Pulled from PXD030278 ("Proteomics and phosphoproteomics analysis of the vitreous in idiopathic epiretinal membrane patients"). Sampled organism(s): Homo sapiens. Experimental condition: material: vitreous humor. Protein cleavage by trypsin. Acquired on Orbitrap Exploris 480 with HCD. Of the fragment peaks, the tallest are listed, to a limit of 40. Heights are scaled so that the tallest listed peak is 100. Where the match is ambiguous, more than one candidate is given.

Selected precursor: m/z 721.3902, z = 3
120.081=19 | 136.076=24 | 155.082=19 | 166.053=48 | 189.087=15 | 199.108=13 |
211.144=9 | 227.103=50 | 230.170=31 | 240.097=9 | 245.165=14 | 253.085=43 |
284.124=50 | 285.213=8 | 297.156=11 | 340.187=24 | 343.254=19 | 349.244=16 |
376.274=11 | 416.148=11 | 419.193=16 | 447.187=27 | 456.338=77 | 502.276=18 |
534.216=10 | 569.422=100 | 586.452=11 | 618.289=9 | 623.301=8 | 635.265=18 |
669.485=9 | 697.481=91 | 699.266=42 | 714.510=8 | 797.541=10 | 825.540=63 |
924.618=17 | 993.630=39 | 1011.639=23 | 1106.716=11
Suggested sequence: (+229.16)-LLLQQVSLPELPGEYSM(+15.99) [high]
PTMs: a TMT 6/10/11-plex tag on the N-terminus and oxidation on M17; Formula: C95[13C]4H161N20[15N]O30S; Monoisotopic mass: 2161.1543 Da; Precursor error: -2.6 ppm; Protein's organism: Homo sapiens; Peptide ends: one end was not made by the enzyme
Labelled peaks: imm Y (136.08) | int(PG) (155.08) | y1 (166.05) | y2-CH4SO (189.09) | int(PE-CO) (199.11) | int(LP) (211.14) | int(PE) (227.10) | cleaved tag (230.17) | y2 (253.09) | int(PGE) (284.12) | int(LPE) (340.19) | b1 (343.25) | y3 (416.15) | int(PGEY) (447.19) | b2 (456.34) | int(PGEYS) (534.22) | b3 (569.42) | int(PELPGE) (623.30) | y6-CH4SO (635.27) | a4 (669.49) | b4 (697.48) | y6 (699.27) | a5 (797.54) | b5 (825.54) | b7-H2O (993.63) | b7 (1011.64) | b8-H2O (1106.72)